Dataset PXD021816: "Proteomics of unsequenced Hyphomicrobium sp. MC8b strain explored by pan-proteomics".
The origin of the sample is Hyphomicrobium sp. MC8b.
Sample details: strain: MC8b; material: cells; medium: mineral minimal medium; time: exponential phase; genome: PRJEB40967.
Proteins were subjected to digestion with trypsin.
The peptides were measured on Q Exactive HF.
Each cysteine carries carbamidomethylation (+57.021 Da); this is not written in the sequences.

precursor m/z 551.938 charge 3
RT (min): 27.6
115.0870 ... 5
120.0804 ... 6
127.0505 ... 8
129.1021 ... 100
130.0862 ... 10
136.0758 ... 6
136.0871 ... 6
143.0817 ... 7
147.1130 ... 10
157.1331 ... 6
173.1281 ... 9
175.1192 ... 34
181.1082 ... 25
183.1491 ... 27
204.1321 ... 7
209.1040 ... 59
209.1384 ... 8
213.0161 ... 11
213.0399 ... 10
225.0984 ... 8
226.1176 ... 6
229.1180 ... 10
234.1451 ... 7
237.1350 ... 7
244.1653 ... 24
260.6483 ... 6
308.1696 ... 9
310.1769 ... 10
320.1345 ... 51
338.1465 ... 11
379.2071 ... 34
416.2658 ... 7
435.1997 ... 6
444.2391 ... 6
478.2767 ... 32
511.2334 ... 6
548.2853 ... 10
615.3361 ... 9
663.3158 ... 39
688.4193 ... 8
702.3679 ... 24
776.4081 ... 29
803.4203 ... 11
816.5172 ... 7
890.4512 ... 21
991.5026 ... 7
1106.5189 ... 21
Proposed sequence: HAEPIDTSTSHVGFR [very high, 99%]
Monoisotopic mass: 1652.7907 Da
Matched intensity: 57%
Cleavages seen: 12 of 14
Observed mass: 1652.792 Da
Order taken from the database: H1-A2, G13-F14
Assigned peaks: 120.0804 = imm F; 175.1192 = y1; 181.1082 = a2; 209.1040 = b2; 209.1384 = int HV-CO; 225.0984 = int SH; 229.1180 = int ID; 237.1350 = int HV; 308.1696 = y5++; 320.1345 = b3-H2O; 338.1465 = b3; 379.2071 = y3; 435.1997 = b4; 478.2767 = y4; 511.2334 = b10-H2O++; 548.2853 = b5; 615.3361 = y5; 663.3158 = b6; 702.3679 = y6; 803.4203 = y7; 890.4512 = y8; 991.5026 = y9; 1106.5189 = y10